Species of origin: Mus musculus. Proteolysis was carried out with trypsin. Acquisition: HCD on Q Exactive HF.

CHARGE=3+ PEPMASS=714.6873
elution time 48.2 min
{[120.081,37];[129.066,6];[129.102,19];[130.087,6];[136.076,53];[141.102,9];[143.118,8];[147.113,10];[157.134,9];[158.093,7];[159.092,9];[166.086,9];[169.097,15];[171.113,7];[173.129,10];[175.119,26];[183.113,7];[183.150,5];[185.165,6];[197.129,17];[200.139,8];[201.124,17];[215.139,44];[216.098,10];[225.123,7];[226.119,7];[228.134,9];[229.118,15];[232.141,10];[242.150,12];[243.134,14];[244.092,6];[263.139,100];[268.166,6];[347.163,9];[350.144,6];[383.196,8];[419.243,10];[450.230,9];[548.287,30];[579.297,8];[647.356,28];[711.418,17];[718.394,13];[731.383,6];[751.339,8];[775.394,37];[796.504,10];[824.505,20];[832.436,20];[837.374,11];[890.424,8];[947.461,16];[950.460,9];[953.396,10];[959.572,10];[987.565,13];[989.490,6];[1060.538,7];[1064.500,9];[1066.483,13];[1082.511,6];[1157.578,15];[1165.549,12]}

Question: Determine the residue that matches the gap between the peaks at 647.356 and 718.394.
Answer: Gap: 71.038 | Match: alanine (A) | Residue mass: 71.037

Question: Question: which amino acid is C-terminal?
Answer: R, that is, arginine.

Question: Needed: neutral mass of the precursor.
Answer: 2141.040 Da, which is the difference m/z − 1.00728 multiplied by 3.

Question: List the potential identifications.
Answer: EISGTHTEINLDNAVEMIR (99%)

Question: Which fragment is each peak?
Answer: 158.093: y1-NH3, 175.119: y1, 215.139: a2, 225.123: b2-H2O, 243.134: b2, 419.243: y3, 548.287: y4, 647.356: y5, 718.394: y6, 832.436: y7, 837.374: b8-H2O, 947.461: y8, 950.460: y17^2, 1060.538: y9, 1064.500: b10-H2O, 1082.511: b10, 1157.578: y10-NH3

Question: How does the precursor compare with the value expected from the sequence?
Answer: Error in ppm: -1.0 (calculated m/z 714.6880).

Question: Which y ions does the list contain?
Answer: y1, y3, y4, y5, y6, y7, y8, y9 and y17.

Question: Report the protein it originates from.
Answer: NAD(P) transhydrogenase, mitochondrial (Nnt, Q61941), residues 904 to 922.

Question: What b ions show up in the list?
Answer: b2 and b10.